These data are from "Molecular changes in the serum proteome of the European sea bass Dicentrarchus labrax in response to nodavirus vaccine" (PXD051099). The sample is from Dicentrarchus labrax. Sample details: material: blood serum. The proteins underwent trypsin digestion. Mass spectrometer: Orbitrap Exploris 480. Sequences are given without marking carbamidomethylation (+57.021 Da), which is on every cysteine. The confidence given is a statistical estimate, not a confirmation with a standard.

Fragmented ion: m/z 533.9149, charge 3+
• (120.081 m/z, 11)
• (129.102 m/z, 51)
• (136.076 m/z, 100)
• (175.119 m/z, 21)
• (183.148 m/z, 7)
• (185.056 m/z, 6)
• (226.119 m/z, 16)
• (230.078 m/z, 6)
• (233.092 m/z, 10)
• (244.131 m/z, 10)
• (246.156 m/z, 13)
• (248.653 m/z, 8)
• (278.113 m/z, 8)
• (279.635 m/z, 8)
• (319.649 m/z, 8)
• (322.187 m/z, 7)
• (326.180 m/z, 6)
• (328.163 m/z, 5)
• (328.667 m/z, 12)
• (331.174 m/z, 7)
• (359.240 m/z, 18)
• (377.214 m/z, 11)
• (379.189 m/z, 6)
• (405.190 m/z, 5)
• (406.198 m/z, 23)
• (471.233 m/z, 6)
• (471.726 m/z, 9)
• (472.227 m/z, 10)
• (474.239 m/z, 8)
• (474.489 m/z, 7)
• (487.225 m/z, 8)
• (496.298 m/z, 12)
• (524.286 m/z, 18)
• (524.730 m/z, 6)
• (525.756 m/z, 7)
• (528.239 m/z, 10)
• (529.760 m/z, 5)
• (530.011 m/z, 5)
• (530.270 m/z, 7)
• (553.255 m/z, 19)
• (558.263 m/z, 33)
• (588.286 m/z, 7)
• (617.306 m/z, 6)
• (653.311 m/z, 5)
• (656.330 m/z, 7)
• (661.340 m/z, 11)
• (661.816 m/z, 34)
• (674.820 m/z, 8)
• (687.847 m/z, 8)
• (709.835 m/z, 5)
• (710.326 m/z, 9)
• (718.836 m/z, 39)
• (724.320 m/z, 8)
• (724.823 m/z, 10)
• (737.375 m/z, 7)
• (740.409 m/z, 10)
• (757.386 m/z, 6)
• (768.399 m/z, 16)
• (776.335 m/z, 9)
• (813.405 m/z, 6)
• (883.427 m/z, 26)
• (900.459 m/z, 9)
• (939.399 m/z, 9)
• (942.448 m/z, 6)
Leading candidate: YNFNREN[Deamidated]HFTTR - likely; YNFN[Deamidated]RENHFTTR - unlikely
Too few site-determining ions to place the modification firmly.
Protein match: NTR domain-containing protein (A0A8C4F0G1); Protein positions: 110-121
Annotated peaks, taking the likeliest candidate: F immonium at 120.08; Y immonium at 136.08; y1 at 175.12; b2 at 278.11; y5++ at 331.17; y3 at 377.21; y4 at 524.29; precursor-NH3+++ at 528.24; y9++ at 588.29; y10-NH3++ at 653.31; y5 at 661.34; y10++ at 661.82; y11-H2O++ at 709.84; y11-NH3++ at 710.33; y11++ at 718.84; b7 at 939.40